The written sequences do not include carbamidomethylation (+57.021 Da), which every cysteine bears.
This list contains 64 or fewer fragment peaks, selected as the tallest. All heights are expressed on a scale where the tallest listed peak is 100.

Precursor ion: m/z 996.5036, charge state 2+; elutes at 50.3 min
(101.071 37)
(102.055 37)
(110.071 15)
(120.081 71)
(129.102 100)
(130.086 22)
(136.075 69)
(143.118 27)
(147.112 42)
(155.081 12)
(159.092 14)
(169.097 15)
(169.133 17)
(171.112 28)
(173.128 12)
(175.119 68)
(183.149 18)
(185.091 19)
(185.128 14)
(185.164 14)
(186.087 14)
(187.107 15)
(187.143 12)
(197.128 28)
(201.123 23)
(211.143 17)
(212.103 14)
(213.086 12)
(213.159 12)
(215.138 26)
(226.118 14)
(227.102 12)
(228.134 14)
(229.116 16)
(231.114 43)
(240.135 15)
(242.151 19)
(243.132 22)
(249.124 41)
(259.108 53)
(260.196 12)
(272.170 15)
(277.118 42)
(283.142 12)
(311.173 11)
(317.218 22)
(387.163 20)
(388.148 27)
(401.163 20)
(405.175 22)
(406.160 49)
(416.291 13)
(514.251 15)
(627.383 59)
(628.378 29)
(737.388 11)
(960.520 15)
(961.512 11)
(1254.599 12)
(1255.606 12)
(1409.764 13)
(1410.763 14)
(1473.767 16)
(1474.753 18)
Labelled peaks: 147.112 is y1, 260.196 is y2, 317.218 is y3, 416.291 is y4, 627.383 is y6, 960.520 is y9, 1473.767 is y14, 737.388 is y14++, 277.118 is b2, 406.160 is b3, 129.102 is y1-H2O, 130.086 is y1-NH3, 1409.764 is y14-CH4SO, 259.108 is b2-H2O, 388.148 is b3-H2O, 102.055 is a1, 249.124 is a2, 311.173 is VPN internal, 401.163 is PSSQ[+0.9840] internal, 514.251 is PSSQ[+0.9840]I internal, 120.081 is immonium F, 1410.763 is y14-CH4SO M+1
Peptide: EFQ[+0.9840]LPSSQ[+0.9840]ISM[+15.9949]VPNVGLK
How sure: probable
Modifications: deamidation on Q3, deamidation on Q8 and oxidation on M11 | Mass error: +0.3 ppm | Explained intensity: 45% | Bonds covered: 9 of 17 | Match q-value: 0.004 | Protein match: Bactericidal permeability-increasing protein (BPI, P17213) | Residues: 91-108 | Measured neutral mass: 1990.993 Da | Order not shown by the fragments: E1-F2, P5-I9, S10-V12, P13-N14

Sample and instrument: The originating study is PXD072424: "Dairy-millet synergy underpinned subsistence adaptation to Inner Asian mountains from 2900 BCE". Sample from Homo sapiens. Dental calculus (5–10 mg) demineralized in 0.5 M EDTA, lysed in SDS/DTT buffer, FASP with urea washes, iodoacetamide alkylation, overnight trypsin digestion, C18 StageTip cleanup; label-free LC-MS/MS on a Q Exactive HF-X. The sample: material: dental calculus; extract: EDTA demineralization, FASP tryptic digest. The proteins underwent trypsin digestion.